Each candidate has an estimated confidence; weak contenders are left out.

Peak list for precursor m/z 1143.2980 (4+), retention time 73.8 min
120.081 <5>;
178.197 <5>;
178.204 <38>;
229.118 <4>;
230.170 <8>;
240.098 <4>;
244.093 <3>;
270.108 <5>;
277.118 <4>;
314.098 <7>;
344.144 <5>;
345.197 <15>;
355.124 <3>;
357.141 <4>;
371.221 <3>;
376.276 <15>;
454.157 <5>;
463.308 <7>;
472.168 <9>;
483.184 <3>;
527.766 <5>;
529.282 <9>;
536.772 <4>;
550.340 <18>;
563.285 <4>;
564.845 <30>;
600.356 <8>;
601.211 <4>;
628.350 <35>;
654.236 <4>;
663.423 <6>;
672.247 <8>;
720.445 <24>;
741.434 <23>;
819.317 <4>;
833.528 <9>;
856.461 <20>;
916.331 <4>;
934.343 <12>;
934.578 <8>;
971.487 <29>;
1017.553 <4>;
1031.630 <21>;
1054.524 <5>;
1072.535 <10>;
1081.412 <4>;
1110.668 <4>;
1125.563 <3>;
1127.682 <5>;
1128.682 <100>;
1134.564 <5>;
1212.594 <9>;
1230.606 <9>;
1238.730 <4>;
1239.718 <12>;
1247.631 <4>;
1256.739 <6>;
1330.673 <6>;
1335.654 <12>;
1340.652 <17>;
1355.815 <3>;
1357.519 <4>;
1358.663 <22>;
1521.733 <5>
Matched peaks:
376.276 → y1 +K(tmt)
463.308 → y2 +S
550.340 → y3 +S
663.423 → y4 +L
720.445 → y5 +G
833.528 → y6 +L
934.578 → y7 +T
1031.630 → y8 +P
1128.682 → y9 +P
564.845 → y9 2+
1256.739 → y10 +Q
1355.815 → y11 +V
345.197 → b1 +(tmt)-D
529.282 → b3 +PS
628.350 → b4 +V
741.434 → b5 +L
856.461 → b6 +D
971.487 → b7 +D
1072.535 → b8 +T
1230.606 → b10 +AS
1358.663 → b11 +Q
1110.668 → y9-H2O
1238.730 → y10-H2O
1239.718 → y10-NH3
1054.524 → b8-H2O
1125.563 → b9-H2O
1212.594 → b10-H2O
1340.652 → b11-H2O
600.356 → a4
1330.673 → a11
229.118 → int LD
244.093 → int QD
270.108 → int PGD
277.118 → int FE
344.144 → int LDD
357.141 → int PGDS
472.168 → int PGDSD
601.211 → int PGDSDE
120.081 → Imm-F
230.170 → tag ion
Top candidate: (tmt)-DPSVLDDTASQPGDSDEAFDFFEQQDEVQPPTLGLSSK(tmt) [very strong, 99%]
Modifications: a TMT 6/10/11-plex tag on the N-terminus and a TMT 6/10/11-plex tag on K38
Formula: C193[13C]8H303N45[15N]2O74
Calculated monoisotopic mass: 4569.1601 Da
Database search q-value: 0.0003
Source protein: HCLS1-binding protein 3 (Hs1bp3, Q3TC93)
Precursor neutral mass: 4569.163 Da
Order not fixed by the main ion series: P2-S3, A9-S10, P12-E27

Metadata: Material from Mus musculus was analysed. Sample conditions: run type: fraction series; material: liver; genotype: Hlcs floxed; time: 24 h fasted; tmt mix: eGFP-injected control and iCre-injected Hlcs liver knockout; fraction: 18. Proteolytic enzyme: trypsin. Tandem mass spectra were obtained on Orbitrap Fusion Lumos by means of HCD fragmentation.